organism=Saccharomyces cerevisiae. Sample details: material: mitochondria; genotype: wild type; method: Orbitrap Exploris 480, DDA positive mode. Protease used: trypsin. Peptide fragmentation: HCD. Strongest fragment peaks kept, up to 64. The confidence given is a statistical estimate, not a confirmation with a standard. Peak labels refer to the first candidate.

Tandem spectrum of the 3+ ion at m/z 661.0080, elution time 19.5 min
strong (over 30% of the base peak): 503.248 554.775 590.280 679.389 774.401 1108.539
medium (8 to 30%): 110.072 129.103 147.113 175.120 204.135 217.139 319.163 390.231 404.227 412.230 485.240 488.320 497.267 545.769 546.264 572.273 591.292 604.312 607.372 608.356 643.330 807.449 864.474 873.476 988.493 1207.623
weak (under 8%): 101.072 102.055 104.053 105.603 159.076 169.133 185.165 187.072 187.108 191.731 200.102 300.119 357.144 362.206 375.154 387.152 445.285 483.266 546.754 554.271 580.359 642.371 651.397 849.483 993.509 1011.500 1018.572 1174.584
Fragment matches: 147.113 y1, 204.135 y2, 319.163 y3, 503.248 y5, 590.280 y6, 774.401 y8, 873.476 y9, 988.493 y10, 412.230 b4, 608.356 b6, 679.389 b7, 807.449 b8, 404.227 b8²⁺, 864.474 b9, 993.509 b10, 497.267 b10²⁺, 1108.539 b11, 554.775 b11²⁺, 1207.623 b12, 604.312 b12²⁺, 129.103 y1-H2O, 187.108 y2-NH3, 485.240 y5-H2O, 572.273 y6-H2O, 545.769 b11-H2O²⁺, 546.264 b11-NH3²⁺, 580.359 a6, 651.397 a7, 159.076 int GT, 187.072 int GE, 200.102 int AQ, 300.119 int PSD, 357.144 int PSDG, 387.152 int SPSD, 101.072 Q immonium, 102.055 E immonium
Putative IDs:
* PGTRPVAQGEDVIASPSDGK	confident
Modifications: none
Calculated monoisotopic mass: 1979.9912 Da
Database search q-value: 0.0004
Species: Saccharomyces cerevisiae